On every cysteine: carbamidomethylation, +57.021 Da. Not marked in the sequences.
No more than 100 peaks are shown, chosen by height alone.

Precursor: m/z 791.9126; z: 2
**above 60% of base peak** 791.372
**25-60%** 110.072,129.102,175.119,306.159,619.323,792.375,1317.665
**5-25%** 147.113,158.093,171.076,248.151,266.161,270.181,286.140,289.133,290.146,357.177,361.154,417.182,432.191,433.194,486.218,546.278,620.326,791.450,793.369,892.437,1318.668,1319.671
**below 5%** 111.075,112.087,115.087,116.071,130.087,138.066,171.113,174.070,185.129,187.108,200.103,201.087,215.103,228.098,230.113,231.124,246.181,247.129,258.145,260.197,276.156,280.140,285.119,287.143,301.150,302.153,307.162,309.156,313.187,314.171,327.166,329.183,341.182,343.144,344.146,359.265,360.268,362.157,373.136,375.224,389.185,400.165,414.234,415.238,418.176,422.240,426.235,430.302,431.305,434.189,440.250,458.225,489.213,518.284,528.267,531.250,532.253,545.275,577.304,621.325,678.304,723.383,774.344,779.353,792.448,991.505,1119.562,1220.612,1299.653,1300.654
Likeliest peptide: HKPTQVITSVSDDR (99%)
Mods: none
Calculated monoisotopic mass: 1581.8111 Da
Precursor error: -0.3 ppm
Explained intensity: 30%
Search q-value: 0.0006
Observed mass: 1581.811 Da
Residues whose order the peaks leave open: S9-D12
Labelled peaks: {"110.072": "H immonium", "1317.665": "y12+", "175.119": "y1+", "1318.668": "y12+ isotope", "266.161": "b2+", "248.151": "b2-H2O+", "290.146": "y2+", "158.093": "y1-NH3+", "1319.671": "y12+ 2nd isotope", "892.437": "y8+", "779.353": "y7+", "426.235": "PTQV internal", "327.166": "PTQ internal", "1299.653": "y12-H2O+", "991.505": "y9+", "309.156": "PTQ-H2O internal", "723.383": "y13++", "329.183": "TQV internal", "1300.654": "y12-H2O+ isotope", "111.075": "H immonium isotope", "1220.612": "y11+", "678.304": "y6+", "112.087": "R-NH3 immonium", "1119.562": "y10+"}

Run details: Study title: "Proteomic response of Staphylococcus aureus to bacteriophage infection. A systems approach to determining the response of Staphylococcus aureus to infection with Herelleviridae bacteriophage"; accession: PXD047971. The sample is from Staphylococcus aureus. Recorded for this sample: strain: SA191REV (sequence type 239); material: cells; medium: LB. Enzymatic digestion was performed using trypsin. Acquisition instrument: Q Exactive HF.